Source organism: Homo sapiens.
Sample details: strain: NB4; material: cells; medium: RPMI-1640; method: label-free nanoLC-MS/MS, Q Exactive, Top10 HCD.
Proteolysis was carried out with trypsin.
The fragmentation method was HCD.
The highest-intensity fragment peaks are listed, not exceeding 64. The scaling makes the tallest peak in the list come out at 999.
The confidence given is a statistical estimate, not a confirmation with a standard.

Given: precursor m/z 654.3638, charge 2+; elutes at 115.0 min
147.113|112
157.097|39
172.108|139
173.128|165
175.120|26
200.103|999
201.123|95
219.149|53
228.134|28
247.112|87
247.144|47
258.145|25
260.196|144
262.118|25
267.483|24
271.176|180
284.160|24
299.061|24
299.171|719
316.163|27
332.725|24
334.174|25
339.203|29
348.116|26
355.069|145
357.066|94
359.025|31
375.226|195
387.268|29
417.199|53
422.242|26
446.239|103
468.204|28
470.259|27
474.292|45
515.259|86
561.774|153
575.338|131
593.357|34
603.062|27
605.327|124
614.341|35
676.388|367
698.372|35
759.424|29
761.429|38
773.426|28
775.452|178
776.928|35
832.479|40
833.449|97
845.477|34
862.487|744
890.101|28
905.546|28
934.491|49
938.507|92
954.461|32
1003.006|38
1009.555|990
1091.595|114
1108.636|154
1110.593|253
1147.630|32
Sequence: (+43.01)-GVVFSVTTVDLK [99%]
Modifications: carbamylation on the N-terminus | Theoretical neutral mass: 1306.7133 Da | Precursor error: -0.2 ppm | Intensity explained: 72% | Protein match: Chloride intracellular channel protein 4 (CLIC4, Q9Y696) | Residues: 49-60 | Taxon: Homo sapiens | Residues the ladder does not order: G1-V2
Peak identities:
147.113|112 [y(1)]
157.097|39 [?]
172.108|139 [a(2)]
173.128|165 [internal VT-CO]
175.120|26 [?]
200.103|999 [b(2)]
201.123|95 [internal VT]
219.149|53 [internal VF-CO]
228.134|28 [?]
247.112|87 [?]
247.144|47 [internal VF]
258.145|25 [?]
260.196|144 [y(2)]
262.118|25 [?]
267.483|24 [?]
271.176|180 [a(3)]
284.160|24 [?]
299.061|24 [?]
299.171|719 [b(3)]
316.163|27 [internal VFS-H2O]
332.725|24 [?]
334.174|25 [internal VFS]
339.203|29 [?]
348.116|26 [?]
355.069|145 [?]
357.066|94 [?]
359.025|31 [?]
375.226|195 [y(3)]
387.268|29 [?]
417.199|53 [internal TTVD]
422.242|26 [?]
446.239|103 [b(4)]
468.204|28 [?]
470.259|27 [?]
474.292|45 [y(4)]
515.259|86 [b(5)-H2O]
561.774|153 [?]
575.338|131 [y(5)]
593.357|34 [?]
603.062|27 [?]
605.327|124 [?]
614.341|35 [?]
676.388|367 [y(6)]
698.372|35 [?]
759.424|29 [?]
761.429|38 [?]
773.426|28 [?]
775.452|178 [y(7)]
776.928|35 [?]
832.479|40 [?]
833.449|97 [?]
845.477|34 [?]
862.487|744 [y(8)]
890.101|28 [?]
905.546|28 [?]
934.491|49 [?]
938.507|92 [?]
954.461|32 [?]
1003.006|38 [?]
1009.555|990 [y(9)]
1091.595|114 [y(10)-NH3]
1108.636|154 [?]
1110.593|253 [?]
1147.630|32 [?]